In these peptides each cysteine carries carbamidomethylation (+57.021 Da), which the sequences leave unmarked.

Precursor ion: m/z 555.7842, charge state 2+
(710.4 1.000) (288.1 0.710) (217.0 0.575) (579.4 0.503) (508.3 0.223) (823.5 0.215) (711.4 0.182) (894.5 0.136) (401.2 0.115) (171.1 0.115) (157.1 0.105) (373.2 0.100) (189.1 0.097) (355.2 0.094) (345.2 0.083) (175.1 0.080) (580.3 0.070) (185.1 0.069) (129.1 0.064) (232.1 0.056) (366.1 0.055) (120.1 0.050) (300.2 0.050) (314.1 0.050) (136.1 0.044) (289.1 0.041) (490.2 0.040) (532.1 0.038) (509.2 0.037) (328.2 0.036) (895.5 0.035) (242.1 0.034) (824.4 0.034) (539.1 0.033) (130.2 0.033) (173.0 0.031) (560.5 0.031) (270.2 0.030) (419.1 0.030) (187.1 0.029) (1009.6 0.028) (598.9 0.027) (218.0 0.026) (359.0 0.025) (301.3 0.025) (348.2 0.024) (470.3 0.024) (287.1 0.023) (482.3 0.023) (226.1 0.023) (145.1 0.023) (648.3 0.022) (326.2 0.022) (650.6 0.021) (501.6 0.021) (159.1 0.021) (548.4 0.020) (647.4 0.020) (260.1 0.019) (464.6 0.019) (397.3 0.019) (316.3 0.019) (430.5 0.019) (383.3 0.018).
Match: TDAIMAYIGR [99%]
Modifications: none
Calculated monoisotopic mass: 1109.5539 Da
Precursor mass error: -0.1 ppm
Bonds covered: 9 of 9
Observed mass: 1109.554 Da
Order not fixed by the main ion series: none
Peak labels: 710.4 [y6], 288.1 [b3], 217.0 [b2], 579.4 [y5], 508.3 [y4], 823.5 [y7], 711.4 [y6 isotope], 894.5 [y8], 401.2 [b4], 157.1 [y1-H2O], 373.2 [a4], 189.1 [a2], 345.2 [y3], 175.1 [y1], 580.3 [y5 isotope], 232.1 [y2], 136.1 [Y immonium], 490.2 [y4-H2O], 509.2 [y4 isotope], 328.2 [y3-NH3], 895.5 [y8 isotope], 824.4 [y7 isotope], 270.2 [b3-H2O], 1009.6 [y9], 260.1 [a3], 383.3 [b4-H2O]

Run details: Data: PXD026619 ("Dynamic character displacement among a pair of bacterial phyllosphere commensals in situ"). Organisms in this study: Rhizobium sp. Leaf68 and Sphingomonas sp. Leaf257. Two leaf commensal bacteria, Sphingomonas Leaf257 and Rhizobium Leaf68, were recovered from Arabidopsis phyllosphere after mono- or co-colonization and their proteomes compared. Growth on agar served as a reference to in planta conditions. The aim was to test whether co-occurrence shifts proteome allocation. Cleavage enzyme: trypsin. Spectra from Orbitrap Fusion, fragmentation method HCD. Fragment masses are of low resolution, good to about 0.5 m/z.